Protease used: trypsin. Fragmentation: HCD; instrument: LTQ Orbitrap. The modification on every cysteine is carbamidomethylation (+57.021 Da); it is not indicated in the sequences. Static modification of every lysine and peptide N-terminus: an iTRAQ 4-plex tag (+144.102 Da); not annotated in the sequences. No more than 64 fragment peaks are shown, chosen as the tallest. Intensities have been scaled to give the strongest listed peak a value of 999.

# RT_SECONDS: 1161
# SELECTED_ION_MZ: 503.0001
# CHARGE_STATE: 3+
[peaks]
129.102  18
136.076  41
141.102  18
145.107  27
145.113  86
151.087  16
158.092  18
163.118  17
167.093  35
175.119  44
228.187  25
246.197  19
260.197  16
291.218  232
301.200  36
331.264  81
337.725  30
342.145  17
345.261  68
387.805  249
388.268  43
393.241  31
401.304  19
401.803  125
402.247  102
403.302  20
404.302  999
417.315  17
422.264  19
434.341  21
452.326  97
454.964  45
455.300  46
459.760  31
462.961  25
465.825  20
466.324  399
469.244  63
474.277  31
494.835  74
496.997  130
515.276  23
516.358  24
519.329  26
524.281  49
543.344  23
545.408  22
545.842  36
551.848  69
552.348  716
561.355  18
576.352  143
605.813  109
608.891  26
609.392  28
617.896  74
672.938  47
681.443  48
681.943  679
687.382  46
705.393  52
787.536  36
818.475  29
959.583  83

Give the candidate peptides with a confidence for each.
KKLEGDLK
ID confidence: 90%

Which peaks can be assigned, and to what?
y1 291.218
y2 404.302
y3 519.329
y4 576.352
y5 705.393
y6 818.475
y7^2 545.842
b1 417.315
b2^2 345.261
b3^2 401.803
b4^2 466.324
b5^2 494.835
b6^2 552.348
b7^2 608.891
y5-H2O 687.382
b6-H2O^2 543.344
prec-H2O^3 496.997
b7^2 iso1 609.392

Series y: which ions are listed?
y1, y2, y3, y4, y5, y6 and y7.

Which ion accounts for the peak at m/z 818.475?
It is y6 at m/z 818.475: the last 6 residues (LEGDLK), charge 1+.

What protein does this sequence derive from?
Myosin-11 (MYH11, P35749), residues 1620 to 1627.